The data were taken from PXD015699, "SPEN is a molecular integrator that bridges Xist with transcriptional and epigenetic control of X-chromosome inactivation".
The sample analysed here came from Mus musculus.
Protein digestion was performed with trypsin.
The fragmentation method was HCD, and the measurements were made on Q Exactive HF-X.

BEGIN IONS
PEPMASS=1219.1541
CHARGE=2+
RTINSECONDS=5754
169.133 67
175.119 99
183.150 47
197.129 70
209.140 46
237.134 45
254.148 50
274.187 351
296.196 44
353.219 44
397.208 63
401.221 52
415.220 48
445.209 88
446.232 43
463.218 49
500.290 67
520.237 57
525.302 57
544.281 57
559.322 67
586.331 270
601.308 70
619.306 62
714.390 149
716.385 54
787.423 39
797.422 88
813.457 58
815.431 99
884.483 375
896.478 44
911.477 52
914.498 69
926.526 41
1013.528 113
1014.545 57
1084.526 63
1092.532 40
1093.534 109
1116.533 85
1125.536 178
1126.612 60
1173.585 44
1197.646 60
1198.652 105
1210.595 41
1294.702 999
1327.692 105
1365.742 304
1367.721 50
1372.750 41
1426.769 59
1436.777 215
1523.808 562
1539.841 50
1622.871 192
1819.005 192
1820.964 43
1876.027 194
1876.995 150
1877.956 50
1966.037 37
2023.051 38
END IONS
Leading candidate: VDVTFGPVVSAAPALEPEVLGDVR
Est. probability: 99%
Alternatives: none
Modified residues: none; Molecular formula: C110H177N27O35; Calculated monoisotopic mass: 2436.2900 Da; Mass error: +1.5 ppm; Backbone bonds with an ion: 17 of 23; Precursor neutral mass: 2436.294 Da
Assignments: 1294.702 y12, 1523.808 y15, 884.483 y8, 274.187 y2, 1365.742 y13, 1436.777 y14, 1876.027 y19, 1819.005 y18, 1622.871 y16, 1013.528 y9, 815.431 b8, 175.119 y1, 797.422 b8-H2O, 197.129 int. PV, 914.498 b9, 169.133 int. PV-CO, 559.322 y5, 397.208 b4-H2O, 619.306 b6, 1126.612 y10, 1197.646 y11, 544.281 b5-H2O, 525.302 int. PVVSAA, 401.221 int. FGPV, 254.148 int. GPV, 463.218 int. DVTF, 415.220 b4, 896.478 b9-H2O, 353.219 int. GPVV, 296.196 int. PVV, 446.232 y4, 787.423 y7